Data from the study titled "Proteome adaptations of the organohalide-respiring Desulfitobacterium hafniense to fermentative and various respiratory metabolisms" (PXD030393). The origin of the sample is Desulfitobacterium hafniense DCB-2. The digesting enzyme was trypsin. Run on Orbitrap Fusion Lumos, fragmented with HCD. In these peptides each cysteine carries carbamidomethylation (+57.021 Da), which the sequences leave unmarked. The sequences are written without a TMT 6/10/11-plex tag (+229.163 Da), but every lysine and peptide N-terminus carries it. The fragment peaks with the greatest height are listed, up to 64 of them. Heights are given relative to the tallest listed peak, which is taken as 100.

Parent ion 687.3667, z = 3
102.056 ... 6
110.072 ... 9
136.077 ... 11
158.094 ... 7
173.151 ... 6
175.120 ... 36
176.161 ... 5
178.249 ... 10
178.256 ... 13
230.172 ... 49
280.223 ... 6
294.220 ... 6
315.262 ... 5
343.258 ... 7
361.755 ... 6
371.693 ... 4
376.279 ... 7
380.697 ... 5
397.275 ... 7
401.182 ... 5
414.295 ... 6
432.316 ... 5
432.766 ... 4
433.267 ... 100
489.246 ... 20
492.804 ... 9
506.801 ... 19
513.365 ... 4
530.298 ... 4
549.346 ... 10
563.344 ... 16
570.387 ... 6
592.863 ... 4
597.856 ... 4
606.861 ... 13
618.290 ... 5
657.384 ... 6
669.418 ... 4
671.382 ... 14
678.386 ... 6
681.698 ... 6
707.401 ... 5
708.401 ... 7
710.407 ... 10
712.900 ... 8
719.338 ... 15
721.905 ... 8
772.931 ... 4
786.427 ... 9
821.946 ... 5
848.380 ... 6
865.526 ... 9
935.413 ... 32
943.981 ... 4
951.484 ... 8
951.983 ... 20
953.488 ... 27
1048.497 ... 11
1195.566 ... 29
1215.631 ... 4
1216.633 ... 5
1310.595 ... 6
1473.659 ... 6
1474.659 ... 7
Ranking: {"KYDFLSETEANER": "99%"}
Explained intensity: 65%
Backbone bonds with an ion: 11 of 12
Residues the ladder does not order: N11-E12
Annotation:
b3++ 433.267
cleaved tag 230.172
y1 175.120
y8 935.413
y10 1195.566
y4 489.246
b4++ 506.801
b5++ 563.344
y6 719.338
b7++ 671.382
b6++ 606.861
imm(Y) 136.077
y9 1048.497
b3 865.526
b9++ 786.427
b8-H2O++ 712.900
b8++ 721.905
y1-NH3 158.094
y12 isotope 1474.659
y7 848.380
y11 1310.595
imm(E) 102.056
prec-NH3+++ 681.698
y12 1473.659
b1++ 294.220
b10++ 821.946
y3-NH3 401.182
y5 618.290
b6-H2O++ 597.856